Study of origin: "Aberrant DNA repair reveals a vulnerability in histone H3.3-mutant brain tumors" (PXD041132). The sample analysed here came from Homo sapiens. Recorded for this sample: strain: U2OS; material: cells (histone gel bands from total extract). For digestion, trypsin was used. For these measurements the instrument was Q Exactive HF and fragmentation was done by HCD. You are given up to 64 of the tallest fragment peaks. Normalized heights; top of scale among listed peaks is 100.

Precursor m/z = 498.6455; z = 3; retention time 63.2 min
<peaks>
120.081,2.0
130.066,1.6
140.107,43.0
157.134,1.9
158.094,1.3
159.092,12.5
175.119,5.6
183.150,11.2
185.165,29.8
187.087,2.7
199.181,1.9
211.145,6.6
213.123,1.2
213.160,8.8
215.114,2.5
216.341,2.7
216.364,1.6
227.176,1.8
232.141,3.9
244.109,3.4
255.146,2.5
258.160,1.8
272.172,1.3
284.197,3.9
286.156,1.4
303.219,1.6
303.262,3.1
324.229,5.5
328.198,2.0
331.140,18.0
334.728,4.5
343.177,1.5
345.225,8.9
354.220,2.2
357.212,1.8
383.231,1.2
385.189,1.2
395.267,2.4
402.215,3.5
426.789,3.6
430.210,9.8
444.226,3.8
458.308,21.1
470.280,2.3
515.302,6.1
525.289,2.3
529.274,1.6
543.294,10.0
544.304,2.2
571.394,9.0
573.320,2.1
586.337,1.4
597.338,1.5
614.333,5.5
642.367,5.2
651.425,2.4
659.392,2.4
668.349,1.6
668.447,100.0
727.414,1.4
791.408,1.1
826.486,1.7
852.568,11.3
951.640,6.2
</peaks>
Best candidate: LVSGWVK(prop)PIIIGR [0.90]
Calculated mass: 1492.9130 Da | Intensity explained: 77% | Bond coverage: 10 of 12 | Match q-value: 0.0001 | Organism: Homo sapiens
Peaks accounted for: 175.119 is y1, 232.141 is y2, 345.225 is y3, 458.308 is y4, 571.394 is y5, 668.447 is y6, 334.728 is y6²⁺, 852.568 is y7, 426.789 is y7²⁺, 951.640 is y8, 213.160 is b2, 357.212 is b4, 543.294 is b5, 642.367 is b6, 826.486 is b7, 158.094 is y1-NH3, 215.114 is y2-NH3, 328.198 is y3-NH3, 651.425 is y6-NH3, 525.289 is b5-H2O, 185.165 is a2, 515.302 is a5, 183.150 is internal PI-CO, 199.181 is internal II-CO, 211.145 is internal PI, 227.176 is internal II, 244.109 is internal GW, 258.160 is internal WV-CO, 284.197 is internal VK(prop), 286.156 is internal WV, 324.229 is internal PII, 331.140 is internal SGW, 343.177 is internal GWV, 395.267 is internal K(prop)PI, 430.210 is internal VSGW, 470.280 is internal WVK(prop), 159.092 is imm W